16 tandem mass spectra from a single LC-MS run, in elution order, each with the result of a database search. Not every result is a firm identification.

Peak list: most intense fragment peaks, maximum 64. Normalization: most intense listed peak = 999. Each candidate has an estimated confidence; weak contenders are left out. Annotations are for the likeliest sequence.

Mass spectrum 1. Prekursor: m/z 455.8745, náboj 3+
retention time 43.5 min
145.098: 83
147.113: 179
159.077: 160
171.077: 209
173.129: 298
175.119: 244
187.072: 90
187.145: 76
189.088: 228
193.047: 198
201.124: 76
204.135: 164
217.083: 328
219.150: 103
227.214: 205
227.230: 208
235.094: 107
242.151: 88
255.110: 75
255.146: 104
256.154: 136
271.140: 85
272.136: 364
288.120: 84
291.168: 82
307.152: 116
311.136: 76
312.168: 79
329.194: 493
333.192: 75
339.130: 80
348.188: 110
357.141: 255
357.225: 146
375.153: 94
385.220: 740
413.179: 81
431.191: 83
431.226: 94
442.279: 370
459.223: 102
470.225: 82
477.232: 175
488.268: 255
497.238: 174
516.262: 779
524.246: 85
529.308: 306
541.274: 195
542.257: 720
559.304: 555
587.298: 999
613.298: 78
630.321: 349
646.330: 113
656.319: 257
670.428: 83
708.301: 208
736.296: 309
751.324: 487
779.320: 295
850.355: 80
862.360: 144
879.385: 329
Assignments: 147.11 y1, 204.14 y2, 291.17 y3, 348.19 y4, 431.23 y5, 630.32 y7, 779.32 y8, 850.36 y9, 272.14 b2, 385.22 b3, 516.26 b4, 587.30 b5, 736.30 b6, 541.27 y6-H2O, 542.26 y6-NH3, 271.14 y6-H2O 2+, 613.30 y7-NH3, 307.15 y7-NH3 2+, 255.11 b2-NH3, 357.23 a3, 488.27 a4, 559.30 a5, 708.30 a6
Best hit: RDLMAC[+45.9877]AQT[-18.0106]GSGK, 0.35

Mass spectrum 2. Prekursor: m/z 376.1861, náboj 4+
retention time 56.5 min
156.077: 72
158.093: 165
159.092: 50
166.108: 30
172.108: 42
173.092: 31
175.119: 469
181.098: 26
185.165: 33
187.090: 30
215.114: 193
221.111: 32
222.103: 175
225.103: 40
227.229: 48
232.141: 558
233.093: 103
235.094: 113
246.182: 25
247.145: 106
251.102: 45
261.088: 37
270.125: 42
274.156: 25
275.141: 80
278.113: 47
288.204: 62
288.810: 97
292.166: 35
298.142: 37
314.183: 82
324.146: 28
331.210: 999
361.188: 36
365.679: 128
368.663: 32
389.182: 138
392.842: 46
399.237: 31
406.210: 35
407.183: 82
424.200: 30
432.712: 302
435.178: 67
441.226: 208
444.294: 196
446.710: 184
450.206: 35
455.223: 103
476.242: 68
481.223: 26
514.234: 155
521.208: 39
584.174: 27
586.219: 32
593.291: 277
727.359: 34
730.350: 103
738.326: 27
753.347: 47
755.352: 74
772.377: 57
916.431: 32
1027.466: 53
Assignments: 175.12 y1, 232.14 y2, 331.21 y3, 166.11 y3 2+, 444.29 y4, 593.29 y5, 730.35 y6, 365.68 y6 2+, 916.43 y7, 292.17 b2, 406.21 b3, 772.38 b6, 455.22 b7 2+, 424.20 b10 3+, 158.09 y1-NH3, 215.11 y2-NH3, 314.18 y3-NH3, 450.21 y7-NH3 2+, 274.16 b2-H2O, 275.14 b2-NH3, 389.18 b3-NH3, 755.35 b6-NH3, 446.71 b7-NH3 2+, 521.21 b8-NH3 2+, 181.10 internal PT[-18.0106], 270.13 internal T[-18.0106]W, 278.11 internal YN, 324.15 internal WH, 407.18 internal T[-18.0106]WH, 481.22 internal NPT[-18.0106]W, 159.09 imm(W)
Best hit: KYNPT[-18.0106]WHC[+45.9877]IVGR, 0.40

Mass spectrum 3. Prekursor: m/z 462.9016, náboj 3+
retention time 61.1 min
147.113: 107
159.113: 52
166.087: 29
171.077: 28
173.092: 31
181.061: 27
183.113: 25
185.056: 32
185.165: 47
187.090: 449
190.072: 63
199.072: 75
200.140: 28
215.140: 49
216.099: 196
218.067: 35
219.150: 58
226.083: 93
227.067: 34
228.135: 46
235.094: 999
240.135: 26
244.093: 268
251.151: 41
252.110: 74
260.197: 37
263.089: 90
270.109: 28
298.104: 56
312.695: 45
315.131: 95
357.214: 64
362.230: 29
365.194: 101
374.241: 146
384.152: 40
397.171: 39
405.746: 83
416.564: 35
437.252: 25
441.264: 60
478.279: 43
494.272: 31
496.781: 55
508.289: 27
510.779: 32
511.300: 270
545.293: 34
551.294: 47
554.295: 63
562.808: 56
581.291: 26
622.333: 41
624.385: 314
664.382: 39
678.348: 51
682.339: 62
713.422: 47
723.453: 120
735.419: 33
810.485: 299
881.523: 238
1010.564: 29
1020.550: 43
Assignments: 147.11 y1, 260.20 y2, 374.24 y3, 511.30 y4, 624.39 y5, 312.70 y5 2+, 723.45 y6, 362.23 y6 2+, 810.49 y7, 405.75 y7 2+, 881.52 y8, 441.26 y8 2+, 1010.56 y9, 562.81 y10 2+, 263.09 b2, 357.21 y3-NH3, 494.27 y4-NH3, 496.78 y9-H2O 2+, 554.30 y10-NH3 2+, 235.09 a2, 200.14 internal LN-CO, 216.10 internal NE-CO, 226.08 internal NE-H2O, 228.14 internal LN, 244.09 internal NE, 251.15 internal LH, 252.11 internal HN, 315.13 internal NEA, 365.19 internal LHN, 437.25 internal SVLH, 478.28 internal LHNL
Best hit: C[+45.9877]LNEASVLHNLK, 0.90

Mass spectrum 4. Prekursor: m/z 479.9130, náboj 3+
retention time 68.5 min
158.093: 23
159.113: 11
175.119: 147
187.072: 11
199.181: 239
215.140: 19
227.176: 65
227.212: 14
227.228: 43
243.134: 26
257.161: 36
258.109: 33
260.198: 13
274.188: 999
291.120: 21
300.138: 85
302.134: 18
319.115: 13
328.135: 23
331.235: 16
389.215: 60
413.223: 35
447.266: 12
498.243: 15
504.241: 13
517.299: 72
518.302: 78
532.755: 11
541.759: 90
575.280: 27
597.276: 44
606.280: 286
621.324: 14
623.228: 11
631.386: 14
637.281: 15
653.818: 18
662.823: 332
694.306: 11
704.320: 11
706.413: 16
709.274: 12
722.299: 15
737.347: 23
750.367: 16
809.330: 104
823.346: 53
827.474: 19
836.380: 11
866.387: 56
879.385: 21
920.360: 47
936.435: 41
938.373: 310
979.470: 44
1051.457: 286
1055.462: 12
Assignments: -
Best hit: no confident match

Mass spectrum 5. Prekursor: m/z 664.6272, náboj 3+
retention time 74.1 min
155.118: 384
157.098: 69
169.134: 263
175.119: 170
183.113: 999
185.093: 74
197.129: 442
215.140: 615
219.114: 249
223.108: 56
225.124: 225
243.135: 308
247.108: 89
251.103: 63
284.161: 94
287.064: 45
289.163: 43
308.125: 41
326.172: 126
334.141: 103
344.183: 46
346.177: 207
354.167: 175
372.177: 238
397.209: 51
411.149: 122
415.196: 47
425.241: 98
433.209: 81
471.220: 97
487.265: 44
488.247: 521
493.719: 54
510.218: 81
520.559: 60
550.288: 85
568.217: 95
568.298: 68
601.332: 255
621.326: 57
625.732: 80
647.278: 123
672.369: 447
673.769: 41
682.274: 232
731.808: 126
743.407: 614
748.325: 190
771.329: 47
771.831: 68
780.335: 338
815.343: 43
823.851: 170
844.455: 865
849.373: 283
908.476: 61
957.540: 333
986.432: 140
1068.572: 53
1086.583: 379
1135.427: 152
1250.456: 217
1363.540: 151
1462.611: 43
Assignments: 175.12 y1, 411.15 y3, 510.22 y4, 647.28 y5, 748.33 y6, 849.37 y7, 986.43 y8, 493.72 y8 2+, 1135.43 y9, 568.22 y9 2+, 1250.46 y10, 625.73 y10 2+, 1363.54 y11, 682.27 y11 2+, 1462.61 y12, 731.81 y12 2+, 780.34 y13 2+, 823.85 y14 2+, 183.11 b2, 346.18 b3, 433.21 b4, 771.33 y13-H2O 2+, 815.34 y14-NH3 2+, 415.20 b4-H2O, 155.12 a2, 284.16 internal SPV, 308.13 internal GYS, 425.24 internal PVLD, 771.83 y13-H2O 2+ M+1
Best hit: [+26.0157]-VGYSPVLDC[+45.9877]HTTHVSC[+45.9877]R, 0.35

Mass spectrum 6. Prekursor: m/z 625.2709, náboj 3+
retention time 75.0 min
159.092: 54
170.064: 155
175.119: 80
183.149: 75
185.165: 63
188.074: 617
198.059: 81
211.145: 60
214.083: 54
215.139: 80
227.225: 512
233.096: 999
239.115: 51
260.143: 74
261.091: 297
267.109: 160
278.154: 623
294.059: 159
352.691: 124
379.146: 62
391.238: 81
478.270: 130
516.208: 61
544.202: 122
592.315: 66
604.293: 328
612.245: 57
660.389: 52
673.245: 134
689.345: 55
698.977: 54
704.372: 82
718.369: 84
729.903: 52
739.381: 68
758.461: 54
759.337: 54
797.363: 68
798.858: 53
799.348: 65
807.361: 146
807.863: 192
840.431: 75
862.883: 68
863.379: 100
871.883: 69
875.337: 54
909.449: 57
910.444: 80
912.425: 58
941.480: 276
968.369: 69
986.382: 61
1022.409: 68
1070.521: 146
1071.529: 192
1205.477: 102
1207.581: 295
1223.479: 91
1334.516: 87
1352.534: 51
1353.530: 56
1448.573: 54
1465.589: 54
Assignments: 278.15 y2, 391.24 y3, 478.27 y4, 592.32 y5, 739.38 y6, 840.43 y7, 941.48 y8, 1070.52 y9, 1207.58 y10, 604.29 y10 2+, 689.35 y12 2+, 807.36 y14 2+, 871.88 y15 2+, 261.09 b2, 260.14 y2-H2O, 862.88 y15-H2O 2+, 233.10 a2, 239.12 internal HE-CO, 267.11 internal HE, 294.06 internal SC[+45.9877]G, 807.86 y14 2+ M+1, 863.38 y15-H2O 2+ M+1, 1071.53 y9 M+1
Best hit: MESC[+45.9877]GIHETTFNSIMK, 0.90

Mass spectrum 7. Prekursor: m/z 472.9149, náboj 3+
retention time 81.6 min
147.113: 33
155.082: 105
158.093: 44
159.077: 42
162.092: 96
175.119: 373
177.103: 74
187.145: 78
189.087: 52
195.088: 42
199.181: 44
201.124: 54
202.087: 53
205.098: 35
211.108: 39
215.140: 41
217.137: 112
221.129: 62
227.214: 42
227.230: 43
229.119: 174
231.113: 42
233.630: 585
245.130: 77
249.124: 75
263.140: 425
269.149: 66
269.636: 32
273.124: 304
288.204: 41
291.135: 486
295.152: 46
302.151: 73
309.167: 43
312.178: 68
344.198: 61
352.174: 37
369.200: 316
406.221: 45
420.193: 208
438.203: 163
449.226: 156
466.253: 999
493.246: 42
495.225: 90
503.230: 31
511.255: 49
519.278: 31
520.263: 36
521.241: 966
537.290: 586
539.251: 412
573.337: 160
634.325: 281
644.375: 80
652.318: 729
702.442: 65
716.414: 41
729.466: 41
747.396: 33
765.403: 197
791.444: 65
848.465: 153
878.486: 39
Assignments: 175.12 y1, 312.18 y2, 369.20 y3, 466.25 y4, 233.63 y4 2+, 537.29 y5, 269.15 y5 2+, 652.32 y6, 765.40 y7, 878.49 y8, 291.14 b2, 438.20 b3, 539.25 b4, 158.09 y1-NH3, 295.15 y2-NH3, 352.17 y3-NH3, 449.23 y4-NH3, 520.26 y5-NH3, 273.12 b2-H2O, 420.19 b3-H2O, 521.24 b4-H2O, 634.33 b5-H2O, 162.09 a1, 263.14 a2, 511.26 a4, 155.08 internal PG, 187.15 internal TI-CO, 195.09 internal GH, 201.12 internal ID-CO, 215.14 internal TI, 221.13 internal TF-CO, 229.12 internal ID, 231.11 internal TF-H2O, 249.12 internal TF
Best hit: [+26.0157]-YTFTIIDAPGHR, 0.90
Modified residues: an acetaldehyde adduct on the N-terminus
Monoisotopic mass: 1415.7197 Da
Cleavages seen: 10 of 11
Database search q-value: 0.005

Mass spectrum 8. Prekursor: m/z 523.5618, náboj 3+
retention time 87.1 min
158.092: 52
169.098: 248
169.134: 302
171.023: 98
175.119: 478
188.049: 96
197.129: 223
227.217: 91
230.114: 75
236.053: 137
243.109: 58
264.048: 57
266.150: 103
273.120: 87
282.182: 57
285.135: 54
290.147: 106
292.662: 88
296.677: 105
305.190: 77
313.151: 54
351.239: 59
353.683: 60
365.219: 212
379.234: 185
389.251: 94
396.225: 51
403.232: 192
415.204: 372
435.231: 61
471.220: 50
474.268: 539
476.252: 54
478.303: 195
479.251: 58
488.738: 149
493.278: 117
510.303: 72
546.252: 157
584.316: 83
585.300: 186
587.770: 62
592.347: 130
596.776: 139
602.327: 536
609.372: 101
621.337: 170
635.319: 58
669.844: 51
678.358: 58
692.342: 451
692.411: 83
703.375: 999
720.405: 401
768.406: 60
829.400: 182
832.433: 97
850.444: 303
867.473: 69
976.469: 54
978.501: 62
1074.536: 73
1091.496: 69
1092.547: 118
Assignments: 175.12 y1, 389.25 y3, 635.32 y5, 692.34 y6, 829.40 y7, 415.20 y7 2+, 976.47 y8, 488.74 y8 2+, 1091.50 y9, 546.25 y9 2+, 596.78 y10 2+, 264.05 b2, 158.09 y1-NH3, 587.77 y10-H2O 2+, 236.05 a2
Best hit: NC[+45.9877]LTN[+0.9840]FHGMDLTR, 0.90

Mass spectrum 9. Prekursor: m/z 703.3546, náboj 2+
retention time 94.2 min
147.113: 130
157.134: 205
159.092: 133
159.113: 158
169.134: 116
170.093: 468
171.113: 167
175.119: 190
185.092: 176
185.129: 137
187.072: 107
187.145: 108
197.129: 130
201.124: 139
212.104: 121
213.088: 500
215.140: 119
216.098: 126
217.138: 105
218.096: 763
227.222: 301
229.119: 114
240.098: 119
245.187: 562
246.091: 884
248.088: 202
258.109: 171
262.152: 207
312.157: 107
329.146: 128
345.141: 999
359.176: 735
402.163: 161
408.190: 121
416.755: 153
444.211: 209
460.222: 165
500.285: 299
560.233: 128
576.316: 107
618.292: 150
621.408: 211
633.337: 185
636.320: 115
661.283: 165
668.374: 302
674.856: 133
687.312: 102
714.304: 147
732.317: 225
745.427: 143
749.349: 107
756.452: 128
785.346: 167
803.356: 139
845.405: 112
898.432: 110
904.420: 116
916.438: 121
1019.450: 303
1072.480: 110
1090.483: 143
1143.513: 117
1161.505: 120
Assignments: 245.19 y2, 246.09 b2, 359.18 b3, 460.22 b4, 618.29 b6, 904.42 b9, 1019.45 b10, 1090.48 b11, 1161.51 b12, 687.31 b7-H2O, 1072.48 b11-H2O, 1143.51 b12-H2O, 218.10 a2, 258.11 internal ADA, 329.15 internal ADAA, 402.16 internal SQAD
Best hit: NMITGTSQADAALL, 0.99
Modified residues: none
Monoisotopic mass: 1404.6919 Da
Cleavages seen: 8 of 13
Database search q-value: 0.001

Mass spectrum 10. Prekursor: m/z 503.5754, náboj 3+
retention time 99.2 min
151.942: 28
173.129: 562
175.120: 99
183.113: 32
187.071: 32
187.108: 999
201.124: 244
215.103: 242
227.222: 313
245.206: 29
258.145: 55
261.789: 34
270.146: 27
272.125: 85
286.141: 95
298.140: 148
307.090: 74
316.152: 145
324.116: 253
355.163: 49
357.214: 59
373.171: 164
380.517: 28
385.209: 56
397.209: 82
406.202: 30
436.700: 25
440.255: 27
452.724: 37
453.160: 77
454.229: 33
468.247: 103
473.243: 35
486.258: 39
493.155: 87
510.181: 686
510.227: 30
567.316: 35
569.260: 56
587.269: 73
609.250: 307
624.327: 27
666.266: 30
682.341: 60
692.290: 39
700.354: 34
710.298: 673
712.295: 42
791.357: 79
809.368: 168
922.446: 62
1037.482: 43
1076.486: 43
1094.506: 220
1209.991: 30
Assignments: 175.12 y1, 324.12 y2, 453.16 y3, 510.18 y4, 609.25 y5, 710.30 y6, 809.37 y7, 922.45 y8, 1037.48 y9, 1094.51 y10, 215.10 b2, 316.15 b3, 587.27 b6, 700.35 b7, 307.09 y2-NH3, 493.16 y4-NH3, 692.29 y6-H2O, 791.36 y7-H2O, 452.72 y8-H2O 2+, 1076.49 y10-H2O, 298.14 b3-H2O, 397.21 b4-H2O, 454.23 b5-H2O, 569.26 b6-H2O, 682.34 b7-H2O, 187.11 a2, 173.13 internal VT-CO, 183.11 internal VT-H2O, 187.07 internal GE, 201.12 internal VT, 258.15 internal TVG, 272.13 internal VGD, 286.14 internal GDI, 357.21 internal VTVG, 373.17 internal TVGD, 385.21 internal VGDI
Best hit: DVTVGDIVTVGEC[+45.9877]R, 0.90

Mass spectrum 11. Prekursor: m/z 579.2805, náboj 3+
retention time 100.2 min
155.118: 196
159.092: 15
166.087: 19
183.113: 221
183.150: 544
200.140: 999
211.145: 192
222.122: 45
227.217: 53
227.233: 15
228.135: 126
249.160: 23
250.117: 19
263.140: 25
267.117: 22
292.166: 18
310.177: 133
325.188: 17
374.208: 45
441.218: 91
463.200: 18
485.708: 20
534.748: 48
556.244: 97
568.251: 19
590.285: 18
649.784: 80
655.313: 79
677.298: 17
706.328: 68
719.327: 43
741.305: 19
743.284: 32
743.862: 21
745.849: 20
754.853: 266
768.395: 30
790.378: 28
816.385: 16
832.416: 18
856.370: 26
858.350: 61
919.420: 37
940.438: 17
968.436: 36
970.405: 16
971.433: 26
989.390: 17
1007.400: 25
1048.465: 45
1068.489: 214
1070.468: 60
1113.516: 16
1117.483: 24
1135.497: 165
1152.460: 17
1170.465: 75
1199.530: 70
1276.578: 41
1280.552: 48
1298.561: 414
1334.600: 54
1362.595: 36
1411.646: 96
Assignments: 310.18 y2, 441.22 y3, 556.24 y4, 655.31 y5, 768.40 y6, 1048.47 y8, 1135.50 y9, 568.25 y9 2+, 1298.56 y10, 649.78 y10 2+, 1411.65 y11, 706.33 y11 2+, 754.85 y12 2+, 228.14 b2, 325.19 b3, 968.44 b8, 292.17 y2-H2O, 1117.48 y9-H2O, 1280.55 y10-H2O, 745.85 y12-H2O 2+, 200.14 a2, 940.44 a8, 183.15 internal LP-CO, 211.15 internal LP, 374.21 internal PIY, 741.31 internal PIYSE[+21.9819]E
Best hit: NLPIYSEEIVDMYK with a sodium ion in place of a proton (+21.982 Da) (unlocalised), 0.90

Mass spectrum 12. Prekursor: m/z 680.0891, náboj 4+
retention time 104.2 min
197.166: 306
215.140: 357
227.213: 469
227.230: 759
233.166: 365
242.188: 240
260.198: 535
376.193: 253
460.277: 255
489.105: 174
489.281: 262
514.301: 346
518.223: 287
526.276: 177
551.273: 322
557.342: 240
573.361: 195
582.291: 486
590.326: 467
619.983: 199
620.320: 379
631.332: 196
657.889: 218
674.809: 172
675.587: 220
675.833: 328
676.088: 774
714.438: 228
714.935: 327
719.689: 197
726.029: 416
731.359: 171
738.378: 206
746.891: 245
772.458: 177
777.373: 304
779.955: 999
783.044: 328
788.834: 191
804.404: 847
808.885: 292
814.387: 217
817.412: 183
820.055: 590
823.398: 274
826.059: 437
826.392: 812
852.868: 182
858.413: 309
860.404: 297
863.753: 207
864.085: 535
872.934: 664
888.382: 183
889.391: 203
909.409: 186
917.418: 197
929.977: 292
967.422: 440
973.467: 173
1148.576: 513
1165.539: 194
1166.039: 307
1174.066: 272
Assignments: 260.20 y2, 460.28 y4, 573.36 y5, 772.46 y7, 746.89 y13 2+, 804.40 y14 2+, 872.93 y15 2+, 582.29 y15 3+, 619.98 y16 3+, 1174.07 y21 2+, 783.04 y21 3+, 826.06 y22 3+, 863.75 y23 3+, 242.19 b2, 731.36 b7, 860.40 b8, 852.87 b15 2+, 820.06 b22 3+, 738.38 y13-NH3 2+, 1165.54 y21-NH3 2+, 675.59 parent-H2O 4+, 675.83 parent-NH3 4+, 620.32 y16 3+ M+1, 676.09 parent-NH3 4+ M+1, 826.39 y22 3+ M+1, 864.09 y23 3+ M+1, 1166.04 y21-NH3 2+ M+1
Best hit: KLEGDSTELHDQIAELQAQIAELK and a calcium ion in place of two protons (+37.947 Da), position not fixed by the fragments, 0.90

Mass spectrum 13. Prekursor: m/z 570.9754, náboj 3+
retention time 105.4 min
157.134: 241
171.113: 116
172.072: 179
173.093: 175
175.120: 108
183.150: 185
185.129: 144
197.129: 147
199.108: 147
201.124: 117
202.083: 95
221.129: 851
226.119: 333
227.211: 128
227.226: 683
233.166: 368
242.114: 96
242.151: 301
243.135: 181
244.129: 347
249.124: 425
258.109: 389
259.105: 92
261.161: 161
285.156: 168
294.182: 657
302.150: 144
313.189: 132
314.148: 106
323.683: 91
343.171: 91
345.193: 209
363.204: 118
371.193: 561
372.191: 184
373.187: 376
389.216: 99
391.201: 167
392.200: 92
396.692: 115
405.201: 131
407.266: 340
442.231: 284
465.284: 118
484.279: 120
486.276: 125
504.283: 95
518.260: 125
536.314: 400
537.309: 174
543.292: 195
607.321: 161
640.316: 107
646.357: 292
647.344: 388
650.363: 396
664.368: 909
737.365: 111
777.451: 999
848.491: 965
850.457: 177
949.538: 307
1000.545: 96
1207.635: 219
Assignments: 294.18 y2, 407.27 y3, 536.31 y4, 664.37 y5, 777.45 y6, 848.49 y7, 949.54 y8, 1207.64 y11, 244.13 b3, 391.20 b4, 504.28 b5, 646.36 y5-H2O, 647.34 y5-NH3, 323.68 y5-H2O 2+, 226.12 b3-H2O, 373.19 b4-H2O, 486.28 b5-H2O, 543.29 b6-H2O, 363.20 a4, 157.13 internal AI-CO, 171.11 internal IG, 172.07 internal GN, 173.09 internal AT, 185.13 internal AI, 202.08 internal NS, 221.13 internal TF-CO, 233.17 internal FI-CO, 242.15 internal IQ, 243.14 internal EL, 249.12 internal TF, 258.11 internal QE, 259.11 internal GNS, 261.16 internal FI, 285.16 internal IGN, 313.19 internal AIQ, 371.19 internal IQE, 372.19 internal IGNS, 442.23 internal AIQE, 484.28 internal IQEL, 518.26 internal QELF
Best hit: AATFIGNSTAIQELFK, 0.99
Modified residues: none
Monoisotopic mass: 1709.8988 Da
Cleavages seen: 10 of 15
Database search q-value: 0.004

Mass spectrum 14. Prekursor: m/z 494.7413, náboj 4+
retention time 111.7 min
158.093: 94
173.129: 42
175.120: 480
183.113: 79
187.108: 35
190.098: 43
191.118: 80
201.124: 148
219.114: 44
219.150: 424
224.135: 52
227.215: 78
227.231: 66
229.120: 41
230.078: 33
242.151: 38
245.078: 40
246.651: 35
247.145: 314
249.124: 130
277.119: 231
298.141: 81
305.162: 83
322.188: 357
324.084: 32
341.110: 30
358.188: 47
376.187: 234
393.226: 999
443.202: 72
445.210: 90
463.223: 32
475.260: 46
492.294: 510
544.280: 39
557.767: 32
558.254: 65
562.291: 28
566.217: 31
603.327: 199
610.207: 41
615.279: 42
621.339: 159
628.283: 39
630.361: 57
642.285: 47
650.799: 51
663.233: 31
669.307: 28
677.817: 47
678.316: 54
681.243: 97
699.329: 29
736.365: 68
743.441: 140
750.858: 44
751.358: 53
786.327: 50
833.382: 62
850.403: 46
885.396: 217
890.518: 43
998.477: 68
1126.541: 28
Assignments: 175.12 y1, 322.19 y2, 393.23 y3, 492.29 y4, 246.65 y4 2+, 621.34 y5, 736.37 y6, 850.40 y7, 247.15 b2, 376.19 b3, 475.26 b4, 562.29 b5, 885.40 b8, 998.48 b9, 1126.54 b10, 158.09 y1-NH3, 305.16 y2-NH3, 603.33 y5-H2O, 833.38 y7-NH3, 642.29 y11-H2O 2+, 544.28 b5-H2O, 219.15 a2, 173.13 internal SL-CO, 183.11 internal SL-H2O, 187.11 internal VS, 191.12 internal AF-CO, 201.12 internal SL, 219.11 internal AF, 229.12 internal EV, 230.08 internal ND, 242.15 internal LQ, 245.08 internal DE, 249.12 internal FE-CO, 277.12 internal FE, 463.22 internal FEVS
Best hit: VFEVSLADLQNDEVAFR with an aluminium ion in place of three protons (+23.958 Da) (unlocalised), 0.90

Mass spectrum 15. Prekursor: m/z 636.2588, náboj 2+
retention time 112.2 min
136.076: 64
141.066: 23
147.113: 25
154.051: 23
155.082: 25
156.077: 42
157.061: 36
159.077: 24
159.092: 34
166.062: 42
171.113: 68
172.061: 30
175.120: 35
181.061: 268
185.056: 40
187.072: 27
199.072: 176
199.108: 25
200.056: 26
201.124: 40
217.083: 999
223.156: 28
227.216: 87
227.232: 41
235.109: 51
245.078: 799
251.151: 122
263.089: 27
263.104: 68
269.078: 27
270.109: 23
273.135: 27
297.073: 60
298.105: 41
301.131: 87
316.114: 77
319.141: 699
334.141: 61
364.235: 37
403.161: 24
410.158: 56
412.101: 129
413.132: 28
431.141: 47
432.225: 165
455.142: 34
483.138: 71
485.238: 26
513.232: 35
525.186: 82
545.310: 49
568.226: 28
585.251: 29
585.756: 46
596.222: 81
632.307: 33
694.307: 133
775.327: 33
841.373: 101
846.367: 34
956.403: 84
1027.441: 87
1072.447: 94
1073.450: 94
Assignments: 319.14 y2, 432.23 y3, 545.31 y4, 694.31 y5, 841.37 y6, 956.40 y7, 1027.44 y8, 245.08 b2, 316.11 b3, 431.14 b4, 301.13 y2-H2O, 298.11 b3-H2O, 413.13 b4-H2O, 217.08 a2, 159.08 internal AD-CO, 187.07 internal AD, 223.16 internal IH-CO, 235.11 internal DF-CO, 251.15 internal IH, 263.09 internal C[+45.9877]I, 263.10 internal DF, 269.08 internal FC[+45.9877]-CO, 297.07 internal FC[+45.9877], 334.14 internal ADF, 364.24 internal IIH, 410.16 internal FC[+45.9877]I, 412.10 internal DFC[+45.9877], 483.14 internal ADFC[+45.9877], 513.23 internal C[+45.9877]IIH, 525.19 internal DFC[+45.9877]I, 136.08 imm(Y)
Best hit: DEADFC[+45.9877]IIHY, 0.90

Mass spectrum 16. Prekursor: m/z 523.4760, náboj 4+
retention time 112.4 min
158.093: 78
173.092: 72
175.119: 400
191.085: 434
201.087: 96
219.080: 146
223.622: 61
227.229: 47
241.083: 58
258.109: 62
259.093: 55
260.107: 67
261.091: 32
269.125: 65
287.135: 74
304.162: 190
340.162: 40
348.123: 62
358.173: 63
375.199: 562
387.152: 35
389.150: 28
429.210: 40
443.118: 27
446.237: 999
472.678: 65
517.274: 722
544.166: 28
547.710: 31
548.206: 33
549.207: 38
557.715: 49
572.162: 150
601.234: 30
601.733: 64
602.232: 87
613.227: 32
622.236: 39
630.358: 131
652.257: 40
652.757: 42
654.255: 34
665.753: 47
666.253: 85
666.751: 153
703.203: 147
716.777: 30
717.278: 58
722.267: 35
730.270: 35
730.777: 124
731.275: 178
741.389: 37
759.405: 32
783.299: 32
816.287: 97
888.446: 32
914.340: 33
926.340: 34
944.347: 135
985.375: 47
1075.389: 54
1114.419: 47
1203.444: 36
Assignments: 175.12 y1, 304.16 y2, 375.20 y3, 446.24 y4, 223.62 y4 2+, 517.27 y5, 630.36 y6, 759.41 y7, 888.45 y8, 219.08 b2, 348.12 b3, 572.16 b5, 703.20 b6, 816.29 b7, 944.35 b8, 1075.39 b9, 1203.44 b10, 158.09 y1-NH3, 287.14 y2-NH3, 358.17 y3-NH3, 429.21 y4-NH3, 741.39 y7-H2O, 926.34 b8-H2O, 191.09 a2, 544.17 a5, 173.09 internal EA-CO, 201.09 internal EA, 241.08 internal EE-H2O, 258.11 internal QE, 259.09 internal EE, 260.11 internal QM, 261.09 internal ME, 387.15 internal QEE, 389.15 internal MQE
Best hit: SMEAEMIQMQEELAAAER + an aluminium ion in place of three protons (+23.958 Da) (site open), 0.90

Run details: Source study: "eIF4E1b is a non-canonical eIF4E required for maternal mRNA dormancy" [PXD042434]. The biological material was derived from Danio rerio. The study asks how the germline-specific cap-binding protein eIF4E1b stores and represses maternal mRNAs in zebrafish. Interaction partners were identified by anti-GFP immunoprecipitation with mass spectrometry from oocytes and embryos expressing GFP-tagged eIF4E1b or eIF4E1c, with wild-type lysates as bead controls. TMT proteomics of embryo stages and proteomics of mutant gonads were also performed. Anti-GFP agarose immunoprecipitation from oocyte or embryo lysates, on-bead tryptic digestion; nanoLC (PepMap C18, 120 min gradient) on Orbitrap Exploris 480 or Orbitrap Eclipse with FAIMS, data-dependent acquisition. Peptides were produced with trypsin as the protease. The spectra were recorded with HCD fragmentation.